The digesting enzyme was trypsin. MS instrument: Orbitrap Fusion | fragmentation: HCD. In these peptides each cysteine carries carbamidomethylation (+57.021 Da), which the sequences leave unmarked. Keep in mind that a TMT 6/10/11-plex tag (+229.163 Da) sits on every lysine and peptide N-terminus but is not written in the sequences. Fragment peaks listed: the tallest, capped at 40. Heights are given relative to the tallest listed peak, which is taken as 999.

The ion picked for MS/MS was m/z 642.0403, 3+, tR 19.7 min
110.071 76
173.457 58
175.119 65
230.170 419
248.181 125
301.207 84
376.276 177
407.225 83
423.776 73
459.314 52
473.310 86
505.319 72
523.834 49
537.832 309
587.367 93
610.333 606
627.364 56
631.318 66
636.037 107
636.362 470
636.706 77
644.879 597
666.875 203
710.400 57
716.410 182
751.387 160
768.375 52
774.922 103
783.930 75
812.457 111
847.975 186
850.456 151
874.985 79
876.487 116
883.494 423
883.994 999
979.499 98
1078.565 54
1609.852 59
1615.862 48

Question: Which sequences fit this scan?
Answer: ASTKVEVDMEK
Certainty: confident

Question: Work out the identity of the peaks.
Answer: 644.879 b8²⁺, 636.362 y3, 230.170 cleaved tag, 537.832 b6²⁺, 376.276 y1, 751.387 y4, 850.456 y5, 812.457 y10²⁺, 636.037 prec-H2O³⁺, 774.922 b10²⁺, 979.499 y6, 587.367 b7²⁺, 473.310 b5²⁺, 301.207 b1, 423.776 b4²⁺, 505.319 y2, 710.400 b9²⁺, 1078.565 y7, 459.314 TK internal

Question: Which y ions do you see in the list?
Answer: y1, y2, y3, y4, y5, y6, y7 and y10.

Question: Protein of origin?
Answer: Vesicle-fusing ATPase (NSF, P46459), residues 459 to 469.

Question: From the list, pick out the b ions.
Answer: b1, b4, b5, b6, b7, b8, b9 and b10.